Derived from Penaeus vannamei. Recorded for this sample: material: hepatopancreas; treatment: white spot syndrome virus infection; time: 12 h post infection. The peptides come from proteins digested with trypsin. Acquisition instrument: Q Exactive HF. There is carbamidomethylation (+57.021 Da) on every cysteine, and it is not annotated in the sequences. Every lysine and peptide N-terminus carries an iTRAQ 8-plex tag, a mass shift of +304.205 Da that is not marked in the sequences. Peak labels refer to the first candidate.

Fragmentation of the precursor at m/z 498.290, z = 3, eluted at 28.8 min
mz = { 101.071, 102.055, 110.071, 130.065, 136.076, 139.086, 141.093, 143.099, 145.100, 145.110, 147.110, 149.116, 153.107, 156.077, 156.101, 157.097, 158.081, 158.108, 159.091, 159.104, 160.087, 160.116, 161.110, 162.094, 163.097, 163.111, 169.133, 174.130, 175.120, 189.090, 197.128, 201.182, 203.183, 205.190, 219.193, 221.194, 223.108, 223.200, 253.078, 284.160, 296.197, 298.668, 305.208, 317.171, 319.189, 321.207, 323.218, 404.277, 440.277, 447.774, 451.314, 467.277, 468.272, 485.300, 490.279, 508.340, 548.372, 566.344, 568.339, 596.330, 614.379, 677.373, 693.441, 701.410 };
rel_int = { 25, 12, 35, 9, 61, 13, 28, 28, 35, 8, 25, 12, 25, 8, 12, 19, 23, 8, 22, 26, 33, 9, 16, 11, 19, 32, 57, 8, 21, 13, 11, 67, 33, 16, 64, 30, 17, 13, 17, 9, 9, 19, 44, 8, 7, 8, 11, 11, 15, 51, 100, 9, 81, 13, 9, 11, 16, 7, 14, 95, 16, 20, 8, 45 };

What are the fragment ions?
y1 451.314
y2 614.379
y3 701.410
b1 468.272
b2 596.330
a1 440.277
a2 568.339
internal PVS 284.160
immonium Q 101.071
immonium Y 136.076
whole tag 305.208

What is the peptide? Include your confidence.
YQPVSYK - fairly confident, 95%

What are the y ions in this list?
y1, y2 and y3.